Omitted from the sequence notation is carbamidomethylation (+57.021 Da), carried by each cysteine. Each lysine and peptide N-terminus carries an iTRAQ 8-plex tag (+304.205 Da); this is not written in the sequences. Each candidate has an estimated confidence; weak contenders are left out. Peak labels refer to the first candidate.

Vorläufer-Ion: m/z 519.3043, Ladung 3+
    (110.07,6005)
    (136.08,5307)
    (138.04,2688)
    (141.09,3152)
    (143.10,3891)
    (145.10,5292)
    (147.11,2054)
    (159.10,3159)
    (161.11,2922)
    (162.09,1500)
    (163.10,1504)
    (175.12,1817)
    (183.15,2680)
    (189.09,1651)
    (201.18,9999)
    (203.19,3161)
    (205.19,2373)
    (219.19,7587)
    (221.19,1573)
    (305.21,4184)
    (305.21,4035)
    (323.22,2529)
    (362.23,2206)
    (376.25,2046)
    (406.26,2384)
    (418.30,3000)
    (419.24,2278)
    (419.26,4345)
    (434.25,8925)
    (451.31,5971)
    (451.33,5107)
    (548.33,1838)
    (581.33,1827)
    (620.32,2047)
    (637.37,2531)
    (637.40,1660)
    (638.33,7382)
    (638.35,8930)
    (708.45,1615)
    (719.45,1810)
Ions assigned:
- y1 +K, 451.33
- y3 +AD, 637.40
- b1 +E, 434.25
- b2 +F, 581.33
- b3 +G, 638.35
- y2-H2O, 548.33
- a1, 406.26
First choice: EFGPIAADK
Est. probability: 0.99
PTMs: only the fixed ones | Error: +2.8 ppm | Explained intensity: 21% | From protein: aspartate-semialdehyde dehydrogenase (Ahy_B03g062443, A0A444ZU59) | Location: 116-124 | Order not fixed by the main ion series: P4-A6, A7-D8

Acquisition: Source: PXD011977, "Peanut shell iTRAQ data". Biological source: Arachis hypogaea. Experimental condition: run type: fraction series; material: shell; extract: high-pH reversed-phase peptide fraction; itraq channels: mixed treatment conditions. Enzyme used for proteolysis: trypsin. Instrument of acquisition: TripleTOF 5600.